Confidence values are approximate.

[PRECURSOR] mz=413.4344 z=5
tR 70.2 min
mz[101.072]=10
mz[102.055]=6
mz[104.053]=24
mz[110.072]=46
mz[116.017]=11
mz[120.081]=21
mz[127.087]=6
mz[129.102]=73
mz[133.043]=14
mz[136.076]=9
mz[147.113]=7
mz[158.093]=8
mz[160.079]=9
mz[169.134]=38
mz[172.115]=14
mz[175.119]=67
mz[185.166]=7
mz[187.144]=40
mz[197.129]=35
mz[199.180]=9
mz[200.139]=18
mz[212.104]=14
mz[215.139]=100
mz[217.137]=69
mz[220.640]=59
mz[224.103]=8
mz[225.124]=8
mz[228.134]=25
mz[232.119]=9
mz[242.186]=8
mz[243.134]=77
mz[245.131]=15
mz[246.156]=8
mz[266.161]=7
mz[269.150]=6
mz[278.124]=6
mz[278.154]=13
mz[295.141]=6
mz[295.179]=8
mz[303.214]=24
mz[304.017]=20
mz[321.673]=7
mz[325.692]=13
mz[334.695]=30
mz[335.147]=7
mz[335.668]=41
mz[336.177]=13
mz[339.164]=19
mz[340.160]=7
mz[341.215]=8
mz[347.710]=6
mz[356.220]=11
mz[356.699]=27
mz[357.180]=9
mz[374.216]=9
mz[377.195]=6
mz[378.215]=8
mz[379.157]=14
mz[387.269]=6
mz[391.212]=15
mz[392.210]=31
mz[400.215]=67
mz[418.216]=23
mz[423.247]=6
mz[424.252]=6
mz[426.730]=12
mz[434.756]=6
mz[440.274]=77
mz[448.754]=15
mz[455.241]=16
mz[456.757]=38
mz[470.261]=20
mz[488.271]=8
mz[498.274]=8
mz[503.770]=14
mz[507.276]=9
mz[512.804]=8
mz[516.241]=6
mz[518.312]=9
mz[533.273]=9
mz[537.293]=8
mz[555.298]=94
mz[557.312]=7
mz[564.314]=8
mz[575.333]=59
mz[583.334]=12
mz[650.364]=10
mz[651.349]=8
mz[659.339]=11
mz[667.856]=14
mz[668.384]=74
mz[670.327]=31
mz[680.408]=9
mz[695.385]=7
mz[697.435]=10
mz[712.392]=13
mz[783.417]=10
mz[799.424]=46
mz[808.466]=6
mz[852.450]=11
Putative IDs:
  IELNLKPNQTLMIDHKR: 0.99
Chemical formula: C90H155N27O26S | Calculated mass: 2062.1357 Da | Bond coverage: 10 of 16 | Observed mass: 2062.136 Da | Order not fixed by the main ion series: I1-E2, L5-T10
Matched peaks: 175.119 = y1; 303.214 = y2; 440.274 = y3; 220.640 = y3^2; 555.298 = y4; 278.154 = y4^2; 668.384 = y5; 334.695 = y5^2; 799.424 = y6; 400.215 = y6^2; 456.757 = y7^2; 243.134 = b2; 356.220 = b3; 470.261 = b4; 158.093 = y1-NH3; 423.247 = y3-NH3; 537.293 = y4-H2O; 269.150 = y4-H2O^2; 325.692 = y5-H2O^2; 391.212 = y6-H2O^2; 498.274 = y8-H2O^2; 667.856 = y11-H2O^2; 225.124 = b2-H2O; 347.710 = b6-NH3^2; 215.139 = a2; 200.139 = internal LN-CO; 212.104 = internal PN; 217.137 = internal LM-CO; 228.134 = internal LN; 242.186 = internal LK; 245.131 = internal LM; 266.161 = internal HK; 340.160 = internal PNQ; 341.215 = internal LNL; 101.072 = Imm-Q; 102.055 = Imm-E; 104.053 = Imm-M; 110.072 = Imm-H

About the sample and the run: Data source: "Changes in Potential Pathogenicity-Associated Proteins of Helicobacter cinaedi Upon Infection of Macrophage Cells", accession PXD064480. The sample was prepared from Helicobacter cinaedi CCUG 18818 = ATCC BAA-847. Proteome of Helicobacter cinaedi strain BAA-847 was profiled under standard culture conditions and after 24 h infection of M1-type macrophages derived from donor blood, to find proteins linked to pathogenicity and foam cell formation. Proteolytic enzyme: trypsin. The peptides were measured on Q Exactive HF.